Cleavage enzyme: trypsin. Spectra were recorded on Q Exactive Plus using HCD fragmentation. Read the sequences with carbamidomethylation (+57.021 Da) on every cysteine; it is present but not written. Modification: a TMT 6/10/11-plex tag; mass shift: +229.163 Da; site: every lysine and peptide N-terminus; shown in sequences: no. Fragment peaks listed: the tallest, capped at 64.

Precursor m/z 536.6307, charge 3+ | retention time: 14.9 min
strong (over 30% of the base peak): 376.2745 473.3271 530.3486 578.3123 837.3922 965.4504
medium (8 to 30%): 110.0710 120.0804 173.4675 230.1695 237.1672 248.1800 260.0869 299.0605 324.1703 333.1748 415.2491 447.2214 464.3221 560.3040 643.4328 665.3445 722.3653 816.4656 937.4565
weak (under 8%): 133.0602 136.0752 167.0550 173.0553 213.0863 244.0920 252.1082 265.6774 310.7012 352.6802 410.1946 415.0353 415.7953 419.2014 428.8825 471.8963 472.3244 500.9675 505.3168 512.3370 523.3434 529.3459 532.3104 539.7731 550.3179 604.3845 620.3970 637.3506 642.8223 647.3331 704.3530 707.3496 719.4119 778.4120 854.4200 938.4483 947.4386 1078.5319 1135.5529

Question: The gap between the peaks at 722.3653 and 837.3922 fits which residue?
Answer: Gap of 115.0269 observed, consistent with residue mass 115.0269 for aspartate (D).

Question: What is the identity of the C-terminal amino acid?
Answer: Lysine, written K.

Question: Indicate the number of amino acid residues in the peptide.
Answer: The peptide is 11 residues long.

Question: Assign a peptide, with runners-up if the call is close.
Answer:
- GQYSGDQLGPK, probability 99%

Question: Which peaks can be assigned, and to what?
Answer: 136.0752 (immonium Y) | 173.0553 (GD internal) | 230.1695 (whole tag) | 237.1672 (y2²⁺) | 244.0920 (DQ internal) | 260.0869 (SGD internal) | 265.6774 (y3²⁺) | 376.2745 (y1) | 415.2491 (b2) | 473.3271 (y2) | 512.3370 (y3-H2O) | 530.3486 (y3) | 550.3179 (a3) | 560.3040 (b3-H2O) | 578.3123 (b3) | 637.3506 (a4) | 643.4328 (y4) | 647.3331 (b4-H2O) | 665.3445 (b4) | 704.3530 (b5-H2O) | 722.3653 (b5) | 837.3922 (b6) | 937.4565 (a7) | 947.4386 (b7-H2O) | 965.4504 (b7) | 1078.5319 (b8) | 1135.5529 (b9)

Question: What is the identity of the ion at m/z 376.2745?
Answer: The m/z 376.2745 peak is y1, meaning the last residue (K), charge 1+.

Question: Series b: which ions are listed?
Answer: b2, b3, b4, b5, b6, b7, b8 and b9.

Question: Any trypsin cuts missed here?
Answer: No, none.

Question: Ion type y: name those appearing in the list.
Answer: y1, y2, y3 and y4.